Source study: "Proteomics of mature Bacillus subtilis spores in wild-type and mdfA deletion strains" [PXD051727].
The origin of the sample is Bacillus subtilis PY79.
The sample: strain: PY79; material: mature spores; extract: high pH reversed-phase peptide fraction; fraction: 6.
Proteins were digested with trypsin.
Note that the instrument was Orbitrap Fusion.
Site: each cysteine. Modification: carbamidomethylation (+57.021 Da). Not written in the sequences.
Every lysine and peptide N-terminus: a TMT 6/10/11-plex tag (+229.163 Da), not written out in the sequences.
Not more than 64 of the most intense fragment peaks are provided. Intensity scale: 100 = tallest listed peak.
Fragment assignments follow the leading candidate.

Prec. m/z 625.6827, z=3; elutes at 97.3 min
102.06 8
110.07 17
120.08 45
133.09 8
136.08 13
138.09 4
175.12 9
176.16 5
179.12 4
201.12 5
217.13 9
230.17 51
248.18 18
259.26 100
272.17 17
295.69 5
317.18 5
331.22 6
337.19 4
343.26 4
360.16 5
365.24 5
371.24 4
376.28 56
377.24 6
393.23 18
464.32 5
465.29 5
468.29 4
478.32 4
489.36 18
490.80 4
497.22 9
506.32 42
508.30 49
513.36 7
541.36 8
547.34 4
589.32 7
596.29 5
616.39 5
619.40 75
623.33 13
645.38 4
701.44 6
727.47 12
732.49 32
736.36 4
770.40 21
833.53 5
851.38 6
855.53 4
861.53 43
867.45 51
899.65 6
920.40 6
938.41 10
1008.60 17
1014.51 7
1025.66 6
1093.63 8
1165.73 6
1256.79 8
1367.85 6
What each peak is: y1 at 175.12, y2 at 272.17, y3 at 371.24, y4 at 508.30, y5 at 623.33, y6 at 770.40, y7 at 867.45, y8 at 1014.51, b1 at 393.23, b2 at 506.32, b3 at 619.40, b4 at 732.49, b5 at 861.53, b6 at 1008.60, a1 at 365.24, a2 at 478.32, a5 at 833.53, internal PFD at 360.16, internal PFDH at 497.22, internal PFDHV at 596.29, imm E at 102.06, imm H at 110.07, imm F at 120.08, imm Y at 136.08, cleaved tag at 230.17
Match: YILIEFPFDHVPR
Confidence: confident, 99%
Chemical formula: C89[13C]4H136N19[15N]O21
Error: -1.6 ppm
Bond coverage: 12 of 12
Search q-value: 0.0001
Observed mass: 1874.026 Da